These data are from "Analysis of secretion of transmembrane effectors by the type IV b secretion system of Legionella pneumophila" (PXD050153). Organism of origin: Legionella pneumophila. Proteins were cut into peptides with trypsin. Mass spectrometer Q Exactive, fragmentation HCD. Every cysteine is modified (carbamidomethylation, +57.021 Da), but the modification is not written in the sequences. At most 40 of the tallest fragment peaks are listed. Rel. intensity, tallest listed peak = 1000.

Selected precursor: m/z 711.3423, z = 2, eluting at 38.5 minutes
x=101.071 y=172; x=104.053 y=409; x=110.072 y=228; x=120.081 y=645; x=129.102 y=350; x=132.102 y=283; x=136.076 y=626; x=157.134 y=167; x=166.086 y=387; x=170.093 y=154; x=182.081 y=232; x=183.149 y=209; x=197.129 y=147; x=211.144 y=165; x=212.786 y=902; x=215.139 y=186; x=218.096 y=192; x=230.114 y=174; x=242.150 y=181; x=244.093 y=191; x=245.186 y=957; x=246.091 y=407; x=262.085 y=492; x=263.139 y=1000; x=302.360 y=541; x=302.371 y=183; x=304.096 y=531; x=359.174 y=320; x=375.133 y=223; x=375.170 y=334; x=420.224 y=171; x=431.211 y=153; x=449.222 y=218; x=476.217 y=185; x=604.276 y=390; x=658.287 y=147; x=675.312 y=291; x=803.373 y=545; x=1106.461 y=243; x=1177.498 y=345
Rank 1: NM(+15.99)ITGAAQMDGAIL, probability 0.99
Monoisotopic mass: 1420.6690 Da | Precursor mass error: +0.7 ppm | Share of listed intensity explained: 45% | Precursor neutral mass: 1420.670 Da | Cleavage: one end was not made by the enzyme
Matched peaks: y2 = 245.186, b8 = 803.373, int. MDG = 304.096, b2 = 262.085, Imm-M = 104.053, b6 = 604.276, b12 = 1177.498, b3 = 375.170, b7 = 675.312, y1 = 132.102, b11 = 1106.461, int. QMD = 375.133, int. DGA = 244.093, b4 = 476.217, int. GAI = 242.150, int. TGA = 230.114, Imm-Q = 101.071, b7-NH3 = 658.287